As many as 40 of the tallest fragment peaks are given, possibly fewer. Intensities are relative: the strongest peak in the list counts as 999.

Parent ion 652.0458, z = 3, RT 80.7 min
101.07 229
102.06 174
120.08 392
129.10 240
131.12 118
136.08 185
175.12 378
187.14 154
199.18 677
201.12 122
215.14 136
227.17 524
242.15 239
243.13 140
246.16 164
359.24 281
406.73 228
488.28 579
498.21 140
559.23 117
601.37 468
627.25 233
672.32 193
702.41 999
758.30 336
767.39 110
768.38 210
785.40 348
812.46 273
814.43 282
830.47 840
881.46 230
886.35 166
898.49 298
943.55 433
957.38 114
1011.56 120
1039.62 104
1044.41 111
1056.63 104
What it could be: {"LLLDNSEILLQTLELAR": "99%"}
Intensity explained: 74% | Bonds covered: 11 of 16 | Organism: Homo sapiens | Neutral mass: 1953.116 Da | Order not fixed by the main ion series: L3-E7
What each peak is:
y(1)	175.12
y(2)	246.16
y(3)	359.24
y(4)	488.28
y(5)	601.37
y(6)	702.41
y(7)	830.47
y(8)	943.55
b(2)	227.17
b(7)	785.40
b(8)	898.49
b(9)	1011.56
y(7)-H2O	812.46
y(7)-H2O 2+	406.73
y(9)-NH3	1039.62
b(7)-H2O	767.39
b(7)-NH3	768.38
b(8)-NH3	881.46
a(2)	199.18
internal TL-CO	187.14
internal TL	215.14
internal LQ	242.15
internal EI	243.13
imm(Q)	101.07
imm(E)	102.06

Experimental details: The sample under study is from Homo sapiens. Sample conditions: material: ejaculated spermatozoa. Proteolytic enzyme: trypsin. The method of fragmentation was HCD.